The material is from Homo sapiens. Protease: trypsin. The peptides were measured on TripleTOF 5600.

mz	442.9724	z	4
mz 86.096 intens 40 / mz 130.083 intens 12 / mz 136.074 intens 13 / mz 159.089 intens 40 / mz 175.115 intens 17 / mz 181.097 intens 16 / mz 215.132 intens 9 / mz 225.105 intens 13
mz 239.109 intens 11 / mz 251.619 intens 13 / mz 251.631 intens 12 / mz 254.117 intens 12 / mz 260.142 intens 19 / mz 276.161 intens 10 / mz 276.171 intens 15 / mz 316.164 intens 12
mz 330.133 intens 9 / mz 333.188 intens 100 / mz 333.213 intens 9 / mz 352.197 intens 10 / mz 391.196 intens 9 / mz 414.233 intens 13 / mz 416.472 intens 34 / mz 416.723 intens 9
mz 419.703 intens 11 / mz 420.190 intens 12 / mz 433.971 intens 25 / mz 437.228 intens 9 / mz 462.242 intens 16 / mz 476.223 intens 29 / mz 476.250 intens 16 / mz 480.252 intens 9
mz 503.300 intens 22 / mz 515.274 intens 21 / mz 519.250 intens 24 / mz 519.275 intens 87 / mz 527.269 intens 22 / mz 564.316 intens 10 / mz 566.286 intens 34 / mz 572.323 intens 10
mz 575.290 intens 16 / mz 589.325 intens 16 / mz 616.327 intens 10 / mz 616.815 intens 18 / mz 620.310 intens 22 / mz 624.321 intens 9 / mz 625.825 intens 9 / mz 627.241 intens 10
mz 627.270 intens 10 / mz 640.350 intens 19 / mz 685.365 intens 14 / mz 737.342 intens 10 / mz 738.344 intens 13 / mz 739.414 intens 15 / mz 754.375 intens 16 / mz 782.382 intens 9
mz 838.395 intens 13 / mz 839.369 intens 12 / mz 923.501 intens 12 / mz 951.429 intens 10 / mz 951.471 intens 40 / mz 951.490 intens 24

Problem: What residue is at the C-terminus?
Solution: That is arginine (R).

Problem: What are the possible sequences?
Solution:
  LTHYHEGLPTTWGTR | confident

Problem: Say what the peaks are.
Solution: L/I immonium 86.096, Y immonium 136.074, W immonium 159.089, y4-NH3++ 251.619, y4++ 260.142, y2 276.171, y3-NH3 316.164, y3 333.188, b3 352.197, b7++ 419.703, b8++ 476.250, b4 515.274, y4 519.275, b10-H2O++ 566.286, b10++ 575.290, b11-H2O++ 616.815, y5 620.310, b11++ 625.825, b13-H2O++ 738.344, b7 838.395, b8 951.471

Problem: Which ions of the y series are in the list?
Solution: y2, y3, y4 and y5.

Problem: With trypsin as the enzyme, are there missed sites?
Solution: Missed cleavages: none.

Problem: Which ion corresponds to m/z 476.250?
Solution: At m/z 476.250 the ion is b8++, which denotes the first 8 residues (LTHYHEGL), charge 2+.